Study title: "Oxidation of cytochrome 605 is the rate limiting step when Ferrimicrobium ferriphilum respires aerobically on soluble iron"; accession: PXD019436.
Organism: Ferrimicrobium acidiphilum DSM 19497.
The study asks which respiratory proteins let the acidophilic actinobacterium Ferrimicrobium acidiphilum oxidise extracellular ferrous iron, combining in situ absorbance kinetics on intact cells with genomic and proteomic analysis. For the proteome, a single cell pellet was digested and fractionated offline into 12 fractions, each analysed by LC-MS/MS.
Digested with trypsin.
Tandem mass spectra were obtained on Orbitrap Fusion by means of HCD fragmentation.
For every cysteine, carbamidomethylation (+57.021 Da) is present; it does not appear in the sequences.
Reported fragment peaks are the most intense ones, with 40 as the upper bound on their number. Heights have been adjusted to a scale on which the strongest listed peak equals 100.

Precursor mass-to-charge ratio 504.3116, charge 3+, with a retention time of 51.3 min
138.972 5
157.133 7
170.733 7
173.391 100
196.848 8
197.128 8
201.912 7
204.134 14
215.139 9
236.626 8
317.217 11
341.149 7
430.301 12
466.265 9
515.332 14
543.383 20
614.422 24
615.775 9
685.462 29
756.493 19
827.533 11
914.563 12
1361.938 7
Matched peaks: 204.134 y2 | 215.139 a2 | 317.217 y3 | 430.301 y4 | 466.265 b5-H2O | 543.383 y5 | 614.422 y6 | 685.462 y7 | 756.493 y8 | 827.533 y9 | 914.563 y10
Possible identities:
1. ELLAGLSAAAALLLGK, 99%
Modified residues: none
Error: -0.0 ppm
Explained intensity: 47%
Bonds covered: 9 of 15
Source protein: 4-hydroxy-3-methylbut-2-enyl diphosphate reductase (ispH, A0A0D8FRX4)
Location: 305-320
Organism: Ferrimicrobium acidiphilum